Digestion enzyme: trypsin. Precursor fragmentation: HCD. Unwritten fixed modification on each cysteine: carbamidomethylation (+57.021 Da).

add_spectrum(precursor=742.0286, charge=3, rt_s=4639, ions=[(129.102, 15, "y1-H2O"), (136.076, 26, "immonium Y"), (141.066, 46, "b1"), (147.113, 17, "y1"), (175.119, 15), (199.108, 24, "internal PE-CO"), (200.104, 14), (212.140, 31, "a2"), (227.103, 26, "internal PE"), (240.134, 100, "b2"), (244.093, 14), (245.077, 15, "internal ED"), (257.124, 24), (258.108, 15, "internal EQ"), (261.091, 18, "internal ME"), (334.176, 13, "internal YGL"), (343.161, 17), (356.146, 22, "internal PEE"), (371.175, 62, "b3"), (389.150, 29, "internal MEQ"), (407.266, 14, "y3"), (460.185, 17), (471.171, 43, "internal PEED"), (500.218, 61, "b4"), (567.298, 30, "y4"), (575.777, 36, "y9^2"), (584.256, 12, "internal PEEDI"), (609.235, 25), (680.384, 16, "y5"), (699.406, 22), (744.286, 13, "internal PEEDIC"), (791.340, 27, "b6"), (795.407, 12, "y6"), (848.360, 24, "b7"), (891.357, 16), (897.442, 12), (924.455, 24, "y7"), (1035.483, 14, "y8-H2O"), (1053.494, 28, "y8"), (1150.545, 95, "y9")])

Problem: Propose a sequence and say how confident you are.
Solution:
- (carb)-PVMEQYGLIPEEDICFIK (prob. 99%)

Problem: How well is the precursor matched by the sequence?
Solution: m/z (calc) = 742.0270; error = +2.2 ppm.

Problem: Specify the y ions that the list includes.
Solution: y1, y3, y4, y5, y6, y7, y8 and y9.

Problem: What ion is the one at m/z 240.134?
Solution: m/z 240.134 is identified as b2, representing the first 2 residues (PV), charge 1+.

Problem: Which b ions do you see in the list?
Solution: b1, b2, b3, b4, b6 and b7.